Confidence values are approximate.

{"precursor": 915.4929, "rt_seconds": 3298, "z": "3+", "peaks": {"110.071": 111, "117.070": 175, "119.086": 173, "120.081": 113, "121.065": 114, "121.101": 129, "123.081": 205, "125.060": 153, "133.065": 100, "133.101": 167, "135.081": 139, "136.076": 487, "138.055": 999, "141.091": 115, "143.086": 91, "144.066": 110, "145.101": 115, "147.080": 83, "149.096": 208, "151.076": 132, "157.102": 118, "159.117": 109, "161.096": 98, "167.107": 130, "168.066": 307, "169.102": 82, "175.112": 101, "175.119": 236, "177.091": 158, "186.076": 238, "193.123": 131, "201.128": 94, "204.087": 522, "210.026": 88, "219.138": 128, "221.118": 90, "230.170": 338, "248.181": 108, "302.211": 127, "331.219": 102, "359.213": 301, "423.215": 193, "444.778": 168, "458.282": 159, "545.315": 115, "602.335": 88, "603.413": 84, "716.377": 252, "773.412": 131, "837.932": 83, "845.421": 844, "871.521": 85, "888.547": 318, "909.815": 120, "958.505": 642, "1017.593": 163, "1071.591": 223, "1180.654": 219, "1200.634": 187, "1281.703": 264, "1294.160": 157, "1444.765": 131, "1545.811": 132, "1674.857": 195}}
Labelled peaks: y_1 +R at 175.12 | y_3 +AK[TMT6plex] at 603.41 | y_3^2+ at 302.21 | y_6 +GVE at 888.55 | y_6^2+ at 444.78 | y_7 +E at 1017.59 | y_8 +Y at 1180.65 | y_9 +T at 1281.70 | y_10 +Y at 1444.77 | y_11 +T at 1545.81 | y_11^2+ at 773.41 | b_1 +[TMT6plex]-E at 359.21 | b_2 +V at 458.28 | b_3 +S at 545.32 | b_4 +G at 602.34 | b_5 +N at 716.38 | b_6 +E at 845.42 | b_7 +L at 958.51 | b_8 +I at 1071.59 | y_6-NH3 at 871.52 | a_1 at 331.22 | p-NH3^3+ at 909.82 | Imm-Y at 136.08 | tag ion at 230.17
Suggested sequence: [TMT6plex]-EVSGNELIQTYTYEGVEAK[TMT6plex]R
Reliability: secure, 99%
Mods: a TMT 6/10/11-plex tag on the N-terminus and a TMT 6/10/11-plex tag on K19; Molecular formula: C115[13C]8H196N28[15N]2O40; Error: +4.9 ppm; Bond coverage: 16 of 19; Measured neutral mass: 2743.457 Da; Residues the ladder does not order: G15-E17, A18-K19

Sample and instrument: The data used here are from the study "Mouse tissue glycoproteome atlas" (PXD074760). Sample species: Mus musculus. Sample details: strain: C57BL/6N; material: small intestine; extract: glycopeptide enriched (ZIC-HILIC); sex: 5 male and 5 female mice plus pooled reference in one TMT set. The protease used was trypsin. How were the spectra acquired? On Orbitrap Exploris 240, using HCD.